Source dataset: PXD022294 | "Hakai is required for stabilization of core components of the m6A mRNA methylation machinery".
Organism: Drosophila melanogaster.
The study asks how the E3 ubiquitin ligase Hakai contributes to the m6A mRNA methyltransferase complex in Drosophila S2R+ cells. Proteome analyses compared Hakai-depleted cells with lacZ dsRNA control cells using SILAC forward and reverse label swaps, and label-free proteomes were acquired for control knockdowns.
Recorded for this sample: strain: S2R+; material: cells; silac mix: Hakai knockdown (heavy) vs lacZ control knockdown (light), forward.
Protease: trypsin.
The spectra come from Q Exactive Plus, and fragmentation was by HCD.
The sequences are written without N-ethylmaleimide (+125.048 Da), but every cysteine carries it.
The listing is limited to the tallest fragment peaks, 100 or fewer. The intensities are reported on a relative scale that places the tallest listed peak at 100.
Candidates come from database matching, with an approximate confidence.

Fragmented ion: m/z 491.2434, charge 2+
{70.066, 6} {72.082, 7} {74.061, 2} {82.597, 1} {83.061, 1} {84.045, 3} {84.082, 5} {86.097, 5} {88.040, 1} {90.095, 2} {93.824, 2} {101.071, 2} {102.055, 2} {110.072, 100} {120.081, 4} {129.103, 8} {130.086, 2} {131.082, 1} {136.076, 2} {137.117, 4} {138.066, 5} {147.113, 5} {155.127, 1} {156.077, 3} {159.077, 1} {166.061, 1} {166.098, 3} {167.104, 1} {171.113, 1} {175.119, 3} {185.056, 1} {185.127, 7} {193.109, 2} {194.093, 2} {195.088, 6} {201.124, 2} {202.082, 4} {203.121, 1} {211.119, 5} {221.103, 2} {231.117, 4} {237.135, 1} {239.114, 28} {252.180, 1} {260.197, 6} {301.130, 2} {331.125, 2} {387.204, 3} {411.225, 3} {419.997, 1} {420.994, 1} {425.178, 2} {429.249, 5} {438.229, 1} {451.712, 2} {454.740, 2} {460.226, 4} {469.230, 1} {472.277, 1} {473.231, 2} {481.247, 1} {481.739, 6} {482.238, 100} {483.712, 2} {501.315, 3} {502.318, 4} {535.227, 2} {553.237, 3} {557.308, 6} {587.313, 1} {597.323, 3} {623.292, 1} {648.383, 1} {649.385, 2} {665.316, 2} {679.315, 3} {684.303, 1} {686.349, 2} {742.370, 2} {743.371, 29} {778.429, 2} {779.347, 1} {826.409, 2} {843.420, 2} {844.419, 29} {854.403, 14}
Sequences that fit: {"HTGEQPFR[Label:13C(6)15N(4)]": "99%"}
Mods: a heavy SILAC label on R8 | Chemical formula: C36[13C]6H62N10[15N]4O13 | Cleavages seen: 6 of 7 | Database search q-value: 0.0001 | Stretches of unproven order: P6-F7
Peaks accounted for:
* 70.066 = imm P
* 74.061 = imm T
* 84.045 = imm E-18
* 101.071 = imm Q
* 102.055 = imm E
* 110.072 = imm H
* 120.081 = imm F
* 131.082 = int TG-28
* 159.077 = int TG
* 185.127 = y1
* 211.119 = a2
* 221.103 = b2-18
* 239.114 = b2
* 425.178 = b4
* 429.249 = y3
* 482.238 = precursor-18^2
* 535.227 = b5-18
* 553.237 = b5
* 557.308 = y4
* 686.349 = y5
* 743.371 = y6
* 779.347 = b7-18
* 826.409 = y7-18
* 844.419 = y7